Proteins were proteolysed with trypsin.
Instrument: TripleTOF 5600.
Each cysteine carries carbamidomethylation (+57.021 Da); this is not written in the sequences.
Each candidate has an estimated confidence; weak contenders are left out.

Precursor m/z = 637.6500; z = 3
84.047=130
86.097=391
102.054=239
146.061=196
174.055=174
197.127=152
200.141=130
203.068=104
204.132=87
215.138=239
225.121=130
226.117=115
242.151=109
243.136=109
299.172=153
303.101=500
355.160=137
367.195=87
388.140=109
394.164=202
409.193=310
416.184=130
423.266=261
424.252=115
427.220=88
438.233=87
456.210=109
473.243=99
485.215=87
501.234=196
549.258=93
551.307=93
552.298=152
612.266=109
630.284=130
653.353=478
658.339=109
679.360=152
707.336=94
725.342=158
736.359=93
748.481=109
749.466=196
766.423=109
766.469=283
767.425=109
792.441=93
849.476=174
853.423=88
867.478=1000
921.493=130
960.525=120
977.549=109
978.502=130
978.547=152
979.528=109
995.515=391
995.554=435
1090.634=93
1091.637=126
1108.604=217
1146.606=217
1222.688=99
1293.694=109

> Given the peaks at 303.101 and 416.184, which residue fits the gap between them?
Subtraction gives 113.083, which matches the residue mass of leucine or isoleucine (L/I) (113.084).

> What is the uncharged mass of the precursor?
The calculation (m/z − 1.00728) × 3 returns 1909.928 Da.

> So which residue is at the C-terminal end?
Lysine, i.e. K.

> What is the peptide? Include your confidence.
[+42.0106]-MELSDANLQTLTEYLK
ID confidence: 99%

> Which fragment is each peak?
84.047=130 [n/a]
86.097=391 [Imm-L/I]
102.054=239 [Imm-E]
146.061=196 [a1]
174.055=174 [n/a]
197.127=152 [internal-TL-H2O]
200.141=130 [n/a]
203.068=104 [internal-SD]
204.132=87 [n/a]
215.138=239 [internal-TL]
225.121=130 [n/a]
226.117=115 [n/a]
242.151=109 [internal-LQ]
243.136=109 [n/a]
299.172=153 [internal-ANL]
303.101=500 [b2]
355.160=137 [n/a]
367.195=87 [n/a]
388.140=109 [n/a]
394.164=202 [n/a]
409.193=310 [n/a]
416.184=130 [b3]
423.266=261 [y3]
424.252=115 [n/a]
427.220=88 [n/a]
438.233=87 [n/a]
456.210=109 [n/a]
473.243=99 [n/a]
485.215=87 [b4-H2O]
501.234=196 [n/a]
549.258=93 [n/a]
551.307=93 [n/a]
552.298=152 [y4]
612.266=109 [n/a]
630.284=130 [n/a]
653.353=478 [y5]
658.339=109 [n/a]
679.360=152 [n/a]
707.336=94 [n/a]
725.342=158 [n/a]
736.359=93 [n/a]
748.481=109 [n/a]
749.466=196 [n/a]
766.423=109 [y6]
766.469=283 [n/a]
767.425=109 [y6 13C]
792.441=93 [n/a]
849.476=174 [y7-H2O]
853.423=88 [n/a]
867.478=1000 [y7]
921.493=130 [n/a]
960.525=120 [n/a]
977.549=109 [y8-H2O]
978.502=130 [y8-NH3]
978.547=152 [n/a]
979.528=109 [n/a]
995.515=391 [n/a]
995.554=435 [y8]
1090.634=93 [y9-H2O]
1091.637=126 [y9-H2O 13C]
1108.604=217 [y9]
1146.606=217 [n/a]
1222.688=99 [y10]
1293.694=109 [y11]

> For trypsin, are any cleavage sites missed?
It has none.

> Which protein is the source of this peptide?
Exportin-2 (CSE1L, P55060), residues 1 to 16.